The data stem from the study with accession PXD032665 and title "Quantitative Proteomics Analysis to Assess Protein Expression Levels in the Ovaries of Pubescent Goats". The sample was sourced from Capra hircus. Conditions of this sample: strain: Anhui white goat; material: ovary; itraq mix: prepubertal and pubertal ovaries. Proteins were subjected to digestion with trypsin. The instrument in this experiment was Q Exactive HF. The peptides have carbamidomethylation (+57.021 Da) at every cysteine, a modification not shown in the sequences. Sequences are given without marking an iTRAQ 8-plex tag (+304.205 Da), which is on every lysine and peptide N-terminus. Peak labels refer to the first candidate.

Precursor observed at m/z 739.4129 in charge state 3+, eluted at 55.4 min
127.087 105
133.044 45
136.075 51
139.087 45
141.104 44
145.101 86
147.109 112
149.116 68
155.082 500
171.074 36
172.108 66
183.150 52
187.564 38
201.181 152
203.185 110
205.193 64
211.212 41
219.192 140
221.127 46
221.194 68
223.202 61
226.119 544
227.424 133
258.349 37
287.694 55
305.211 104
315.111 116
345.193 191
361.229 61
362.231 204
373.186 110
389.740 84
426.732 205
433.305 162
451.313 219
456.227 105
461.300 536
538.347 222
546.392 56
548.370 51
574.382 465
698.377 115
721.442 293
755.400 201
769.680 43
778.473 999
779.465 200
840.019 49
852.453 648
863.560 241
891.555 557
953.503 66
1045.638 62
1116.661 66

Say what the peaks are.
- 451.313: y_1
- 538.347: y_2
- 698.377: y_3
- 755.400: y_4
- 852.453: y_5
- 426.732: y_5++
- 953.503: y_6
- 362.231: b_1
- 461.300: b_2
- 574.382: b_3
- 721.442: b_4
- 778.473: b_5
- 891.555: b_6
- 1045.638: b_8
- 1116.661: b_9
- 433.305: a_2
- 546.392: a_3
- 863.560: a_6
- 127.087: internal-PG-CO
- 155.082: internal-PG
- 226.119: internal-PGA
- 315.111: internal-PGC
- 373.186: internal-PGAF
- 133.044: C(cam) immonium
- 305.211: intact tag

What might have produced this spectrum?
1) GVLFGLPGAFTPGCSK [very high]

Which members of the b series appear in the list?
b1, b2, b3, b4, b5, b6, b8 and b9.